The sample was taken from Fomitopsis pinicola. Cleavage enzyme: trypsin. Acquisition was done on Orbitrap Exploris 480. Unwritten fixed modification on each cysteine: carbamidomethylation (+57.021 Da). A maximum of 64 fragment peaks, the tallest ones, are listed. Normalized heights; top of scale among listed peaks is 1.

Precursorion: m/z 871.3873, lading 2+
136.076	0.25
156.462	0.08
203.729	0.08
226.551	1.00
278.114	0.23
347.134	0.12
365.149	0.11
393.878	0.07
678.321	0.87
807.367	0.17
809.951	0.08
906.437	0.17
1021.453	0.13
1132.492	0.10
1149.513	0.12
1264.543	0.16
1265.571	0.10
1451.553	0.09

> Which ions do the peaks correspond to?
  678.32 y(6)
  807.37 y(7) +E
  906.44 y(8) +V
  1021.45 y(9) +D
  1149.51 y(10) +Q
  1264.54 y(11) +D
  278.11 b(2) +YN
  365.15 b(3) +S
  1132.49 y(10)-NH3
  347.13 b(3)-H2O
  136.08 immonium Y

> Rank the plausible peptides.
YNSLDQDVEPGSRFD
Assignment confidence: near certain

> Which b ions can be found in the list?
b2 and b3.

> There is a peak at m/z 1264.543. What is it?
At m/z 1264.543: y(11), corresponding to the last 11 residues (DQDVEPGSRFD), charge 1+.

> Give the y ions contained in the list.
y6, y7, y8, y9, y10 and y11.